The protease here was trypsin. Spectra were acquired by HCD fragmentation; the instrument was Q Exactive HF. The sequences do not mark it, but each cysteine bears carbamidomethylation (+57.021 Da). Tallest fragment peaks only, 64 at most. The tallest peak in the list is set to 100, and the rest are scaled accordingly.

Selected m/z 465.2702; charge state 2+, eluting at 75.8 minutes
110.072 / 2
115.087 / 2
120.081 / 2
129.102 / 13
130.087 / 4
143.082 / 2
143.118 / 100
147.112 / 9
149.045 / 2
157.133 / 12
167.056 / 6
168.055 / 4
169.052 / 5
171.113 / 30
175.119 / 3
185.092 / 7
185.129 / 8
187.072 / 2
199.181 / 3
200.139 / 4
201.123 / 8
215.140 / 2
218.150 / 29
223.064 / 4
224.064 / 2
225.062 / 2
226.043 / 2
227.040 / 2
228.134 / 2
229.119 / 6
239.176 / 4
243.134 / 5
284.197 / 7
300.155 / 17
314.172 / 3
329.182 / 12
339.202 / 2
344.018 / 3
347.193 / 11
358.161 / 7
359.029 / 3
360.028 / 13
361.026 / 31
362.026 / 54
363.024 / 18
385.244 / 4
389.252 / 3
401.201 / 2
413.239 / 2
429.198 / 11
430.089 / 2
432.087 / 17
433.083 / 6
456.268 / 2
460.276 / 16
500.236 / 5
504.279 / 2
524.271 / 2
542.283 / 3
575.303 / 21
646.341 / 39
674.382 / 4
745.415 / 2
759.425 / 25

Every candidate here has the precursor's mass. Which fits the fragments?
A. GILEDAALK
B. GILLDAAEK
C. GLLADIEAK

Option C, GLLADIEAK. b and y ion matches: 6 for A, 6 for B and 9 for C.

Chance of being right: 0.99
Assigned peaks:
* 129.10 = y1-H2O
* 130.09 = y1-NH3
* 143.12 = a2
* 147.11 = y1
* 157.13 = int LA-CO
* 171.11 = b2
* 185.13 = int LA
* 187.07 = int AD
* 200.14 = y2-H2O
* 201.12 = y2-NH3
* 215.14 = int IE-CO
* 218.15 = y2
* 229.12 = int DI
* 243.13 = int IE
* 284.20 = b3
* 300.16 = int LAD
* 314.17 = int IEA
* 329.18 = y3-H2O
* 347.19 = y3
* 358.16 = int DIE
* 413.24 = int LLAD
* 429.20 = int ADIE
* 456.27 = p-H2O²⁺
* 460.28 = y4
* 575.30 = y5
* 646.34 = y6
* 759.43 = y7